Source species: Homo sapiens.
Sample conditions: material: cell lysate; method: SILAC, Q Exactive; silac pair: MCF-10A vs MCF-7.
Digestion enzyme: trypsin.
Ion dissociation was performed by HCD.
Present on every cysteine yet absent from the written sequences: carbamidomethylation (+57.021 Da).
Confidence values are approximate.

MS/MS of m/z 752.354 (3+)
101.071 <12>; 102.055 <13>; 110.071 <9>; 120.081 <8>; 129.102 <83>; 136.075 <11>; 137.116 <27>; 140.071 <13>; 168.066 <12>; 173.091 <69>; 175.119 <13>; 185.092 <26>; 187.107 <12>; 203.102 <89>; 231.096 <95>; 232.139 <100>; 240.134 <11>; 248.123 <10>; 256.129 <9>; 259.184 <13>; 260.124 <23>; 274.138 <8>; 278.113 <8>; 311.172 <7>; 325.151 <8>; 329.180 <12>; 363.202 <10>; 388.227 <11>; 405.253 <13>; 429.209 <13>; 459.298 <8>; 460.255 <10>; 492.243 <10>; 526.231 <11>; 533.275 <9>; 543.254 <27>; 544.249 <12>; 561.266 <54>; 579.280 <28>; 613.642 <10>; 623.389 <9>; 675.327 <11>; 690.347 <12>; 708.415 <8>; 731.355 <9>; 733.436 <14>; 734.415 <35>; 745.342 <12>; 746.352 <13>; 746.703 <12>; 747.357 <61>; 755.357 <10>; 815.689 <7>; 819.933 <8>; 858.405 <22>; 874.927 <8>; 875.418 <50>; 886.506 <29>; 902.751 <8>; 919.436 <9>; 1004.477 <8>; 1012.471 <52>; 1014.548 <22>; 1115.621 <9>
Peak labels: 175.119: y1, 232.139: y2, 460.255: y4, 690.347: y6, 747.357: y7, 875.418: y8, 755.357: y13^2+, 919.436: y16^2+, 1012.471: y18^2+, 231.096: b2, 745.342: b7, 858.405: y8-NH3, 429.209: y8-H2O^2+, 874.927: y15-H2O^2+, 203.102: a2, 274.138: a3, 746.352: prec-NH3^3+, 311.172: int(AEK-H2O), 329.180: int(AEK), 101.071: imm Q, 102.055: imm E, 120.081: imm F
Proposed peptide: TEADAEKTFEEKQGTEIDGR isolated at M+1
P(correct): 0.90
Calculated mass: 2253.0397 Da | Intensity explained: 46% | Bond coverage: 9 of 19 | Species: Homo sapiens | Neutral mass: 2254.040 Da (M+1 peak) | Order not fixed by the main ion series: T1-E2, A3-D4, A5-K7, T8-K12, T15-E16, I17-D18